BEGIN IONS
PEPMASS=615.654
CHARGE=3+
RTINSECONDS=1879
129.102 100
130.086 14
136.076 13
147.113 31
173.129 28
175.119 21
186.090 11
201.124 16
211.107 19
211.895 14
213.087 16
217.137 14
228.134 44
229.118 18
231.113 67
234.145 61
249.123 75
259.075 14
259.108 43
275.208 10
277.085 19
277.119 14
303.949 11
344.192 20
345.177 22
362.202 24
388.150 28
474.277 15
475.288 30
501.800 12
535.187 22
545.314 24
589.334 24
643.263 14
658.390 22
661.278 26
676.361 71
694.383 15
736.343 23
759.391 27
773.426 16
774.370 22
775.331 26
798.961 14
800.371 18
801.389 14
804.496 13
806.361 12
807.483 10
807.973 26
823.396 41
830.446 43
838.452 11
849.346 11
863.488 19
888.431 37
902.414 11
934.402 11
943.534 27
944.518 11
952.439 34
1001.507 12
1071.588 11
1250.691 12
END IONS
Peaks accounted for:
ion	m/z
y8	830.446
y9	943.534
b6	661.278
y5	545.314
a3	345.177
y1	175.119
y7	773.426
y4	474.277
b6-H2O	643.263
b8	902.414
y10	1071.588
Peptide call: KDESNSIQLGDLAGNKR
Certainty: secure, 99%
Modified residues: none
Chemical formula: C75H129N25O29
Calculated monoisotopic mass: 1843.9388 Da
Protein: Microtubule-associated protein (Map4, A0A0G2JFH2)
Position in protein: 620-636
Taxon: Mus musculus
Precursor neutral mass: 1843.940 Da
Order taken from the database: K1-S6, D11-L12, G14-K16

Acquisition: Source organism: Mus musculus. Tissue proteins run briefly into an SDS-PAGE gel, single band excised, trypsin digested; label-free shotgun LC-MS/MS on a Q Exactive HF; Mascot search against mouse SwissProt. Proteins were digested with trypsin. These are HCD spectra acquired on Q Exactive HF.